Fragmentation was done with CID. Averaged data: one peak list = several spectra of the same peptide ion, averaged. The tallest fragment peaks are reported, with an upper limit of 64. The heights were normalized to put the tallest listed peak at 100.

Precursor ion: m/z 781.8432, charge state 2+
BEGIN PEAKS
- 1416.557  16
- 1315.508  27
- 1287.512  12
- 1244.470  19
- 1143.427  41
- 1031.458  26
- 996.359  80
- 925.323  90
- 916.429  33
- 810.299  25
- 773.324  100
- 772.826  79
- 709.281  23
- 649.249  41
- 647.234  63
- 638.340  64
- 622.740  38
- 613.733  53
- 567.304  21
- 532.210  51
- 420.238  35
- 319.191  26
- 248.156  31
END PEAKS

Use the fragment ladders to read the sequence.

Charge 2+ and m/z 781.8432 put the neutral mass of the precursor at 1561.672 Da.

y series, read from the C-terminus, beginning at water plus a proton (19.018):
y2 248.156: +229.138 = a mass that would fit K + T
y3 319.191: +71.035 = A
y4 420.238: +101.047 = T
y5 567.304: +147.066 = F
y6 638.340: +71.036 = A
y8 916.429: +278.089 = a mass that would fit D + Y, or F + M, or M + M(+15.99)
y9 1031.458: +115.029 = D
Whole peptide (MH+) minus the last y ion: 531.22 = a gap, not read here

b series read N-terminus first; origin at a proton (1.007):
b ion 532.210: +531.203 = a gap, not read here
b ion 647.234: +115.024 = D
b ion 810.299: +163.065 = Y
b ion 925.323: +115.024 = D
b ion 996.359: +71.036 = A
b ion 1143.427: +147.068 = F
b ion 1244.470: +101.043 = T
b ion 1315.508: +71.038 = A
b ion 1416.557: +101.049 = T
From the last b ion to the whole peptide (MH+, less water): 128.11 = K

Putting the steps together: <gap 531.203>DYDAFTATK. This is not a full sequence.

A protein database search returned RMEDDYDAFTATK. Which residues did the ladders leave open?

531.203: RMED, 531.211 by calculation
Its calculated mass is 1561.672 Da, and the precursor gives 1561.672.

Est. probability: 99%
Peaks accounted for: 248.156 is y2; 319.191 is y3; 420.238 is y4; 532.210 is b4; 567.304 is y5; 613.733 is b10-H2O++; 622.740 is b10++; 638.340 is y6; 647.234 is b5; 649.249 is b11-H2O++; 772.826 is prec-H2O++; 773.324 is prec-NH3++; 810.299 is b6; 916.429 is y8; 925.323 is b7; 996.359 is b8; 1031.458 is y9; 1143.427 is b9; 1244.470 is b10; 1287.512 is a11; 1315.508 is b11; 1416.557 is b12